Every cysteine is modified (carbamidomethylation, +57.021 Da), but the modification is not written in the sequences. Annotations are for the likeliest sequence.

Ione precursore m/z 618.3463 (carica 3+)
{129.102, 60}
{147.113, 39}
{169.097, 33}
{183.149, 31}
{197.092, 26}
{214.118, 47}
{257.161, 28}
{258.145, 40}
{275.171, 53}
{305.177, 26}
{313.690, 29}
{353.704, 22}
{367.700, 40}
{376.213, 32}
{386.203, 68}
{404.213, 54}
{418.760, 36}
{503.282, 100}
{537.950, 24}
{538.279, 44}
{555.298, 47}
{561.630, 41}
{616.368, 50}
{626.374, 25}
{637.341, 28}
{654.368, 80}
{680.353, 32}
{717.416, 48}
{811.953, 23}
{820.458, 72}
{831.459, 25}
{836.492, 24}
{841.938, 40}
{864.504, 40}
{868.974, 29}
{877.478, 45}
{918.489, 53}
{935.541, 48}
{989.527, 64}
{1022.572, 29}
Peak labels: y1 +K = 147.113; y2 +Q = 275.171; y3 +E = 404.213; y4 +V = 503.282; y5 +I = 616.368; y6 +T = 717.416; y7 +N = 831.459; y8 +S = 918.489; y9 +A = 989.527; y15²⁺ = 820.458; y16²⁺ +N = 877.478; b2 +VN = 214.118; b5 +GQR = 555.298; b6 +V = 654.368; b7²⁺ +P = 376.213; b8 +I = 864.504; b9 +A = 935.541; b10 +S = 1022.572; y1-H2O = 129.102; y2-H2O = 257.161; y2-NH3 = 258.145; y3-H2O = 386.203; y15-NH3²⁺ = 811.953; y16-NH3²⁺ = 868.974; b2-NH3 = 197.092; b6-NH3 = 637.341; b7-NH3²⁺ = 367.700; a6 = 626.374
Proposed peptide: VNGQRVPIASNTIVEQK
Assignment confidence: confident
Lower-ranked matches: n/a
PTMs: none; Monoisotopic mass: 1852.0167 Da; Share of listed intensity explained: 77%; Bond coverage: 14 of 16; Source protein: Large ribosomal subunit protein uL30 (LOC113494180, A0A7E5VIM2); Protein positions: 176-192; Species: Trichoplusia ni; Measured neutral mass: 1852.017 Da; Order not fixed by the main ion series: G3-R5

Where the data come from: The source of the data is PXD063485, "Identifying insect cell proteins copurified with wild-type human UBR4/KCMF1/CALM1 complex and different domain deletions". Sample origin: Trichoplusia ni. Sample details: strain: High Five cells; material: purified recombinant human UBR4/KCMF1/CALM1 complex with copurified insect proteins; extract: HisTrap affinity and size-exclusion purification. Digestion enzyme: trypsin. Run on Orbitrap Exploris 480, fragmented with HCD.